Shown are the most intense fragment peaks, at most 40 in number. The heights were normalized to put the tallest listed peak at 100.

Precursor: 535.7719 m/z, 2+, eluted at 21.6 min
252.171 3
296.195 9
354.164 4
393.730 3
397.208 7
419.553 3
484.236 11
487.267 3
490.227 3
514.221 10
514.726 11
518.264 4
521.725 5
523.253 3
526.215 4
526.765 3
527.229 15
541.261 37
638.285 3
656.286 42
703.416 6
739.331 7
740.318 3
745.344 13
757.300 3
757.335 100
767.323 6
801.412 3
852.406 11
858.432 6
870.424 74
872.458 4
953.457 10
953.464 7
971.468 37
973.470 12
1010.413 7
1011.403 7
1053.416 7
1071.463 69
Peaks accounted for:
ion	m/z
y3+	397.208
y4+	484.236
y5+	541.261
y6+	656.286
y7+	757.335
y8+	870.424
y9+	971.468
y5-H2O+	523.253
y7-H2O+	739.331
y8-H2O+	852.406
y9-H2O+	953.457
b3-H2O+	296.195
precursor-H2O++	526.765
Peptide call: VTLTDGSSYK
Assignment confidence: high
Protein's organism: Caulobacter vibrioides; Neutral mass: 1069.529 Da; Stretches of unproven order: S8-K10

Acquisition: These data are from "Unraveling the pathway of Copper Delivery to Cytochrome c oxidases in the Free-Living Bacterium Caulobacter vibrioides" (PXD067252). The sample derives from Caulobacter vibrioides NA1000. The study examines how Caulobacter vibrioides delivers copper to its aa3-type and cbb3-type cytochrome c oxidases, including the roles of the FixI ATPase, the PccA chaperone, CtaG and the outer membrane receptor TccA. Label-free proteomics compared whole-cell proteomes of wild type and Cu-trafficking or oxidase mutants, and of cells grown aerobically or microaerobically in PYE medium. Experimental condition: strain: NA1000; material: whole cells. Digestion of the proteins employed trypsin. The spectra were recorded on timsTOF Pro.